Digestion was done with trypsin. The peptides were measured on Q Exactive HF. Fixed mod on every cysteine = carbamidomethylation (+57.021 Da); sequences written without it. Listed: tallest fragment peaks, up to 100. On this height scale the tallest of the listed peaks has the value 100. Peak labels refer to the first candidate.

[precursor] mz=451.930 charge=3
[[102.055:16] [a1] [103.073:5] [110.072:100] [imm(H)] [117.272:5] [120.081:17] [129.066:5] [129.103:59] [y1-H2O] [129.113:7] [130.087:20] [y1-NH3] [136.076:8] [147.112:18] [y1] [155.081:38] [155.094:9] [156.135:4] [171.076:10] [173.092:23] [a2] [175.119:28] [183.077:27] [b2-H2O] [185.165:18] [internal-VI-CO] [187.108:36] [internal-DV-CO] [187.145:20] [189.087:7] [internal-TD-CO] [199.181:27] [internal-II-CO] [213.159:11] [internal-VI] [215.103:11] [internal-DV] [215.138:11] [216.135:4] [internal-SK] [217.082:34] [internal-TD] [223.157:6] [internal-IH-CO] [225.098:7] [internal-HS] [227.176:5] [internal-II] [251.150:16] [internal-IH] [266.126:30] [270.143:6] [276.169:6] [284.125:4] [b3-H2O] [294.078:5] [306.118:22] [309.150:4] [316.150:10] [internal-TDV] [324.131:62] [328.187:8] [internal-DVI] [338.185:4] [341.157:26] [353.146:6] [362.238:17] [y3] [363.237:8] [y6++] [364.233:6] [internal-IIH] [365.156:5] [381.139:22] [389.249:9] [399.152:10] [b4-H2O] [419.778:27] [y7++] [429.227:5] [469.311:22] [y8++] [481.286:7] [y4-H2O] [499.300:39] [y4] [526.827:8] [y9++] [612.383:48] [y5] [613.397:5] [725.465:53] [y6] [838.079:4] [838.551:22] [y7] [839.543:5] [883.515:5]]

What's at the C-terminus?
Lysine, i.e. K.

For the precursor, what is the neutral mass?
1352.768 Da [(m/z − 1.00728) × 3].

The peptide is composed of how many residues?
It contains 12 residues.

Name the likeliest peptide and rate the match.
1. EATDVIIIHSKK	99%